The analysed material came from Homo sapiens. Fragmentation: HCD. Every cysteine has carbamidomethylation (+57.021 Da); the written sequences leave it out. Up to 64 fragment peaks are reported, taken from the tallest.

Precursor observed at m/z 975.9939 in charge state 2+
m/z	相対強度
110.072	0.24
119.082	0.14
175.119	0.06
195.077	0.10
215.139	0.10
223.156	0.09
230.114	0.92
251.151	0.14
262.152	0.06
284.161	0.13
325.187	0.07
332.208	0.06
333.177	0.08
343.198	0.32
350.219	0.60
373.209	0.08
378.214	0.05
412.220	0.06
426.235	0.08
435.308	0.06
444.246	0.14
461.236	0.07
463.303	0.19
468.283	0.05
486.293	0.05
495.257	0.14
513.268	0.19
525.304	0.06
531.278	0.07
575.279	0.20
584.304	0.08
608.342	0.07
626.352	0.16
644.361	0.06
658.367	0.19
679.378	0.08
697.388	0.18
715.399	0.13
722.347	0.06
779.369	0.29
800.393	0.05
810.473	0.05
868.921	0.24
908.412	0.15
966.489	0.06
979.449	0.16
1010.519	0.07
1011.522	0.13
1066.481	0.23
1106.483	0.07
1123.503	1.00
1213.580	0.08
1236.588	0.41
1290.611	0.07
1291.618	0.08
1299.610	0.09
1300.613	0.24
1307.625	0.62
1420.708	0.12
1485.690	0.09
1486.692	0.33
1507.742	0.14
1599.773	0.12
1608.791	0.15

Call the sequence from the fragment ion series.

The precursor's neutral mass is 1949.973 Da, given m/z 975.9939 and charge 2+.

y series | from C-terminus | start H2O + H+ (19.018):
y ion 333.177: +314.159 = a gap that may be K + W (this step gives no order)
y ion 461.236: +128.059 = Q
y ion 575.279: +114.043 = N
y ion 722.347: +147.068 = F
y ion 779.369: +57.022 = G
y ion 908.412: +129.043 = E
y ion 979.449: +71.037 = A
y ion 1066.481: +87.032 = S
y ion 1123.503: +57.022 = G
y ion 1236.588: +113.085 = L/I
y ion 1307.625: +71.037 = A
y ion 1420.708: +113.083 = L/I
y ion 1507.742: +87.034 = S
y ion 1608.791: +101.049 = T
Going from the last y ion to the whole peptide (MH+): 342.19 = a gap that may be R + W (this step gives no order)

b-ion ladder, read starting at the N-terminus, from a single proton (1.007):
b2 230.114: +229.107 = a gap that may be Q + T (this step gives no order)
b3 343.198: +113.084 = L/I
b4 444.246: +101.048 = T
b5 531.278: +87.032 = S
b6 644.361: +113.083 = L/I
b7 715.399: +71.038 = A

That gives <gap 229.107>LTSLALGSAEGFNQ<gap 314.159>; these steps do not settle the rest. L is written for L/I.

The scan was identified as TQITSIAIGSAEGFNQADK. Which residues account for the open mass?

The gap of 229.107 is TQ, calculated 229.106.
The gap of 314.159 is ADK, calculated 314.159.
The whole peptide comes to 1949.969 Da, against 1949.973 measured.

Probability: 99%
Matched peaks: 333.177 = y_3 | 461.236 = y_4 | 575.279 = y_5 | 722.347 = y_6 | 779.369 = y_7 | 908.412 = y_8 | 979.449 = y_9 | 1066.481 = y_10 | 1123.503 = y_11 | 1236.588 = y_12 | 1307.625 = y_13 | 1420.708 = y_14 | 1507.742 = y_15 | 1608.791 = y_16 | 230.114 = b_2 | 343.198 = b_3 | 444.246 = b_4 | 531.278 = b_5 | 644.361 = b_6 | 715.399 = b_7 | 1106.483 = y_11-NH3 | 325.187 = b_3-H2O | 426.235 = b_4-H2O | 513.268 = b_5-H2O | 626.352 = b_6-H2O | 697.388 = b_7-H2O | 810.473 = b_8-H2O | 215.139 = internal IT | 373.209 = internal TSIA